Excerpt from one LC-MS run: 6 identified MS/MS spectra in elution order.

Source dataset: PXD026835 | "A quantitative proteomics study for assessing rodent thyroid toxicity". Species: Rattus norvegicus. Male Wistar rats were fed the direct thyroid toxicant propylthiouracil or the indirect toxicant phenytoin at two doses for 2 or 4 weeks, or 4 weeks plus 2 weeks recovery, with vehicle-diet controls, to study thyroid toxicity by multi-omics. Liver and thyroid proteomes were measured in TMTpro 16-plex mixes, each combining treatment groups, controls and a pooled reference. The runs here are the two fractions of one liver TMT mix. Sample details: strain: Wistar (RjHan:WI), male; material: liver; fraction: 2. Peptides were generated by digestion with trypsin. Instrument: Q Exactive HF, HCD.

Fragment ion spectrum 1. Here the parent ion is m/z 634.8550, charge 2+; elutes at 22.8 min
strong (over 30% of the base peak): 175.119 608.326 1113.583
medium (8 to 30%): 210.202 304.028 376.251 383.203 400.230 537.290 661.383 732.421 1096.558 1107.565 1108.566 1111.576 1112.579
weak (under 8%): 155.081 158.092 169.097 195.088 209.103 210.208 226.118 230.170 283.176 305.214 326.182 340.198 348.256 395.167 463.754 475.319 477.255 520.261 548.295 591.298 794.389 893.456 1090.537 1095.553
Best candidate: (tmtpro)-AVADAHGPAR
Estimated confidence: 0.99
Monoisotopic mass: 1267.6958 Da; Error: -0.3 ppm; Protein: Hydroxyproline dehydrogenase (Prodh2, Q2V057)
Fragment assignments: {"y6": 608.326, "y1": 175.119, "b4": 661.383, "y4-NH3": 383.203, "b1": 376.251, "y4": 400.230, "b5": 732.421, "y5": 537.290, "y1-NH3": 158.092, "a1": 348.256, "b2": 475.319, "int GPA": 226.118, "int AH": 209.103, "y3-NH3": 326.182, "y5-NH3": 520.261, "int ADAH": 395.167, "y9": 893.456, "cleaved tag": 305.214, "int GP": 155.081, "y6-NH3": 591.298, "int PA": 169.097, "b7²⁺": 463.754, "int HG": 195.088, "y8": 794.389}

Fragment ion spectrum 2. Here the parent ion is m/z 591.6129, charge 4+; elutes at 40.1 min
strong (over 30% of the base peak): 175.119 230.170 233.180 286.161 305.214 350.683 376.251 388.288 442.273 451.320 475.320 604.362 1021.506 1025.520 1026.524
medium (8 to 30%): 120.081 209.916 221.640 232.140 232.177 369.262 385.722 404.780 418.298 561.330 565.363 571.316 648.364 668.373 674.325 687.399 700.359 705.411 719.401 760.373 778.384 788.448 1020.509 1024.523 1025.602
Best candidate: (tmtpro)-K(tmtpro)APTTEEDK(tmtpro)K(tmtpro)
Estimated confidence: 0.90
Monoisotopic mass: 2362.4214 Da; Error: +0.5 ppm; Protein: Eukaryotic translation initiation factor 3 subunit C (Eif3c, B5DFC8)
Fragment assignments: {"y1": 451.320, "cleaved tag": 305.214, "b1²⁺": 369.262, "b2²⁺": 404.780}

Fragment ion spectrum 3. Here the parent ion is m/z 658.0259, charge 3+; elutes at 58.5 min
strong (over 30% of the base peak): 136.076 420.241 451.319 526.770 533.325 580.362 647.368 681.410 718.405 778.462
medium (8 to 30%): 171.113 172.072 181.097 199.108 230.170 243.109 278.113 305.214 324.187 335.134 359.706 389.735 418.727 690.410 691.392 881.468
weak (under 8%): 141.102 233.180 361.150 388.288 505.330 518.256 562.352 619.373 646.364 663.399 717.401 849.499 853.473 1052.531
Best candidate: (tmtpro)-DINAYNGAAPTEK(tmtpro)
Estimated confidence: 0.99
Monoisotopic mass: 1971.0559 Da; Error: +0.0 ppm; Protein: Peroxiredoxin-6 (Prdx6, O35244)
Fragment assignments: {"b4": 718.405, "Y immonium": 136.076, "b3": 647.368, "y4": 778.462, "b1": 420.241, "y1": 451.319, "y3": 681.410, "y2": 580.362, "b2": 533.325, "b5": 881.468, "int NG": 172.072, "a4": 690.410, "int PT-CO": 171.113, "y4²⁺": 389.735, "int YNG": 335.134, "int YN": 278.113, "cleaved tag": 305.214, "int PT": 199.108, "int NGA": 243.109, "int PT-H2O": 181.097, "a5": 853.473, "b7": 1052.531, "y2-H2O": 562.352, "y5": 849.499, "a3": 619.373, "y3-H2O": 663.399, "a2": 505.330}

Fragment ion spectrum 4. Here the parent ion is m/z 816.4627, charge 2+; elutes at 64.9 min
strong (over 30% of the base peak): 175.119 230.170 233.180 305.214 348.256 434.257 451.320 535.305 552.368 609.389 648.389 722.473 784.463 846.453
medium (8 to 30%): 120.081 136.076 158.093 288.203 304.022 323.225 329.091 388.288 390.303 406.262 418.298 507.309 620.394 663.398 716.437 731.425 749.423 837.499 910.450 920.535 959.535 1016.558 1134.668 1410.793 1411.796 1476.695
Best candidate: (tmtpro)-ETLM(ox)DLGTK(tmtpro)
Estimated confidence: 0.99
Monoisotopic mass: 1630.9097 Da; Error: +0.7 ppm; Protein: Carbamoyl-phosphate synthase [ammonia], mitochondrial (Cps1, P07756)
Fragment assignments: {"cleaved tag": 305.214, "b1": 434.257, "y1": 451.320, "b5-CH4SO": 846.453, "y4": 722.473, "b2": 535.305, "y3": 609.389, "p-CH4SO²⁺": 784.463, "b3": 648.389, "y2": 552.368, "a3": 620.394, "a1": 406.262, "b5": 910.450, "y6-CH4SO": 920.535, "b6-CH4SO": 959.535, "a2": 507.309, "b7-CH4SO": 1016.558, "b4-CH4SO": 731.425, "y5": 837.499, "y8-CH4SO": 1134.668}

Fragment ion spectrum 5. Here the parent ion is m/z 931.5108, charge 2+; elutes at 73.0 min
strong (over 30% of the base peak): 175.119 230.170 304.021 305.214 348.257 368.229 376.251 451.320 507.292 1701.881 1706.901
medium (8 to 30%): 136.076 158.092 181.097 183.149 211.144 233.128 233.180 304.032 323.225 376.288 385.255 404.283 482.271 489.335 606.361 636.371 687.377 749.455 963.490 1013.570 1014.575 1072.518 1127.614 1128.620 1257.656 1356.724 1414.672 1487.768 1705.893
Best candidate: (tmtpro)-AMVENGGLVTSNPLR
Estimated confidence: 0.99
Monoisotopic mass: 1861.0052 Da; Error: +1.0 ppm; Protein: Very long-chain specific acyl-CoA dehydrogenase, mitochondrial (Acadvl, P45953)
Fragment assignments: {"b1": 376.251, "y1": 175.119, "cleaved tag": 305.214, "b2": 507.292, "a1": 348.257, "y3-NH3": 368.229, "b3": 606.361, "y3": 385.255, "int PL-CO": 183.149, "y11 isotope": 1128.620, "y4-NH3": 482.271, "b7": 963.490, "y11": 1127.614, "y1-NH3": 158.092, "y10 isotope": 1014.575, "int PL": 211.144, "y6": 687.377, "y10": 1013.570}

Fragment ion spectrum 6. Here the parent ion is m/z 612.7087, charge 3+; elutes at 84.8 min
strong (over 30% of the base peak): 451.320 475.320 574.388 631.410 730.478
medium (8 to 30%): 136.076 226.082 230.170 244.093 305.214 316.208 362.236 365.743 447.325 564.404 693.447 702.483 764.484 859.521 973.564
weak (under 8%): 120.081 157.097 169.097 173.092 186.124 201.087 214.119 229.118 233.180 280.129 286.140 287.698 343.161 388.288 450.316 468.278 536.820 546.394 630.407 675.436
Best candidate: (tmtpro)-GIVGVENVAELK(tmtpro)
Estimated confidence: 0.99
Monoisotopic mass: 1835.1013 Da; Error: +1.6 ppm; Protein: Glycogen phosphorylase, liver form (Pygl, P09811)
Fragment assignments: {"b4": 631.410, "y1": 451.320, "b5": 730.478, "b2": 475.320, "b3": 574.388, "y2": 564.404, "b6": 859.521, "y4": 764.484, "b7": 973.564, "int EN-H2O": 226.082, "b1": 362.236, "y3": 693.447, "int EN": 244.093, "a2": 447.325, "cleaved tag": 305.214, "a5": 702.483, "int NV-CO": 186.124, "int VG": 157.097, "int AE": 201.087, "y3-H2O": 675.436, "int NV": 214.119, "int VEN": 343.161, "int VE": 229.118, "a3": 546.394, "int AE-CO": 173.092, "int GVE": 286.140}